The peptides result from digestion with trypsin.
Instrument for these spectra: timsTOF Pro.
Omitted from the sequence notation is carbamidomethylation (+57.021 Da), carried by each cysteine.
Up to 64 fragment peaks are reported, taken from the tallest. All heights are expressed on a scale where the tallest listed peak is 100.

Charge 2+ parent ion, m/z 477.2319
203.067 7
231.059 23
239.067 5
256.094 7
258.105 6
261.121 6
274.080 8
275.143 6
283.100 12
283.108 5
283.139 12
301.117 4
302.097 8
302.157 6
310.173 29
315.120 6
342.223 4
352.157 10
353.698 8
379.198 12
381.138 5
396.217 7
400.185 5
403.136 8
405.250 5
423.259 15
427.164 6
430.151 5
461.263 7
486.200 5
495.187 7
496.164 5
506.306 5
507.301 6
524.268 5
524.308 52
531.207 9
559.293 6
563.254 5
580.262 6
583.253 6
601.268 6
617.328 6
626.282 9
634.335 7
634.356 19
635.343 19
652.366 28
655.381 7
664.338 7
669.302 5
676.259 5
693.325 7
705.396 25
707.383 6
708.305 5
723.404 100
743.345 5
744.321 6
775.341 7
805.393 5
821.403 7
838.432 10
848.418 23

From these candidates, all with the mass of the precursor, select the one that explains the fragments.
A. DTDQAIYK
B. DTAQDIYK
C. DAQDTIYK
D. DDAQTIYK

The answer is D, DDAQTIYK. Compare the matched b and y ions: 4 for A, 4 for B, 6 for C and 10 for D.

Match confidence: 99%
Matched peaks: y2 at 310.173 | y3 at 423.259 | y4 at 524.308 | y5 at 652.366 | y6 at 723.404 | y7 at 838.432 | b2 at 231.059 | b3 at 302.097 | b4 at 430.151 | b5 at 531.207 | y3-18 at 405.250 | y4-18 at 506.306 | y5-18 at 634.356 | y5-17 at 635.343 | y6-18 at 705.396 | y6-17^2 at 353.698 | y7-17 at 821.403 | b6-18 at 626.282 | a2 at 203.067